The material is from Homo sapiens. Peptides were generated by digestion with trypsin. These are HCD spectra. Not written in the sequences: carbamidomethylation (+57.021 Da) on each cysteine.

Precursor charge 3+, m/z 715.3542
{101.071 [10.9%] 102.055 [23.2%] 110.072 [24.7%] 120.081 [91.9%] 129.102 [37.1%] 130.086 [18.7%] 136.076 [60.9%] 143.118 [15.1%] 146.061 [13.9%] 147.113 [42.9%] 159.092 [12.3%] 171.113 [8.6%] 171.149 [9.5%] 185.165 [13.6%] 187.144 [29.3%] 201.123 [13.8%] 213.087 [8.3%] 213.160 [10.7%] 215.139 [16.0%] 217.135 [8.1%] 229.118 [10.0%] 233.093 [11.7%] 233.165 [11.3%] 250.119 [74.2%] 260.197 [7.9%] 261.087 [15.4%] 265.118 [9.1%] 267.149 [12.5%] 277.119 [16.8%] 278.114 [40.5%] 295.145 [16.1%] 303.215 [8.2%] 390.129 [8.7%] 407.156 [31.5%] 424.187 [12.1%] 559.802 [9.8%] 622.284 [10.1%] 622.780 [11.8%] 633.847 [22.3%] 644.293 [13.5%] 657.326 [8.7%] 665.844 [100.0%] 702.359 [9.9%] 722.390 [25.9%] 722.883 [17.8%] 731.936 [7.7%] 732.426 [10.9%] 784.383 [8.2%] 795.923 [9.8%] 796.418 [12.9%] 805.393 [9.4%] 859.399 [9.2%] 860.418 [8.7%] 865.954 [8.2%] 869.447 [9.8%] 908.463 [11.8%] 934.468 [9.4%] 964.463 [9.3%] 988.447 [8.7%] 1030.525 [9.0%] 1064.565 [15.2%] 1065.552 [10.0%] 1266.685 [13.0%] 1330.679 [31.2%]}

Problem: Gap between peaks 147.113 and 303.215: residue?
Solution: The separation is 156.102, consistent with arginine (R) at residue mass 156.101.

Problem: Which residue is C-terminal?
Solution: Lysine, K.

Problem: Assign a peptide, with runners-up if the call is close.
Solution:
1. NYEFFLPDNM[Oxidation]EALQIRK (prob. 99%)

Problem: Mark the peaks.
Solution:
  147.11 y1 +K
  303.22 y2 +R
  559.80 y9 2+
  1330.68 y11 +PD
  665.84 y11 2+
  722.39 y12 2+ +L
  795.92 y13 2+ +F
  869.45 y14 2+ +F
  278.11 b2 +NY
  407.16 b3 +E
  129.10 y1-H2O
  130.09 y1-NH3
  1266.69 y11-CH4SO
  633.85 y11-CH4SO 2+
  657.33 y11-NH3 2+
  261.09 b2-NH3
  390.13 b3-NH3
  250.12 a2
  213.09 internal PD
  267.15 internal FF-CO
  277.12 internal EF
  295.15 internal FF
  424.19 internal EFF
  101.07 immonium Q
  102.06 immonium E
  120.08 immonium F
  136.08 immonium Y
  796.42 y13 2+ isotope

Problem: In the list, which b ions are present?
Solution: b2 and b3.

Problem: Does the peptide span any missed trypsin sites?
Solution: Cleavage did not occur after R16; the total is 1.